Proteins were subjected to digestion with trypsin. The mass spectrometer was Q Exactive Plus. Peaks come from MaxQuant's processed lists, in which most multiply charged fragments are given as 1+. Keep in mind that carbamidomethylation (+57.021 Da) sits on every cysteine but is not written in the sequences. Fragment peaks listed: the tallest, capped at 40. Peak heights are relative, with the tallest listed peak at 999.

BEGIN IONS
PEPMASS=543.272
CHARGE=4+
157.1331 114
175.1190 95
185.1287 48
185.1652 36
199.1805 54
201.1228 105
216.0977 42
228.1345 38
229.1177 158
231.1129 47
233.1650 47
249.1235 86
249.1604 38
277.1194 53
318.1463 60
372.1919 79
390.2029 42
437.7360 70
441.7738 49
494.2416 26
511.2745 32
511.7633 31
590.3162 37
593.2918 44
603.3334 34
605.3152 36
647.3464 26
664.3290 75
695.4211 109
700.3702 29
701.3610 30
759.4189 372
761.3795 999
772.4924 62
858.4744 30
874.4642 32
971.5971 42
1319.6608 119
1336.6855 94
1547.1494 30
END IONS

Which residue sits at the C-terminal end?
The residue is arginine (R).

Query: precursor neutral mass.
Applying (m/z − 1.00728) × 4 yields 2169.059 Da.

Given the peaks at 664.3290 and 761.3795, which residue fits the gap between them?
It works out to 97.0505, which fits proline (P) (residue mass 97.0528).

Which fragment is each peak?
175.1190 is y1; 216.0977 is int(NT); 228.1345 is int(LN); 249.1235 is a2; 277.1194 is b2; 372.1919 is b3-H2O; 390.2029 is b3; 437.7360 is y8^2; 511.2745 is y9^2; 593.2918 is y5; 605.3152 is y11^2; 664.3290 is y6; 700.3702 is b6-H2O; 701.3610 is b6-NH3; 761.3795 is y7; 874.4642 is y8

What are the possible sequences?
EFLLNTNESTFIPAGHSHR (prob. 0.99)

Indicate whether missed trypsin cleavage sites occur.
Missed cleavages: none.

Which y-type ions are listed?
y1, y5, y6, y7, y8, y9 and y11.

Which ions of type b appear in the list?
b2 and b3.

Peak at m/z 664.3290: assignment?
Identity of m/z 664.3290: y6 - the last 6 residues (AGHSHR), charge 1+.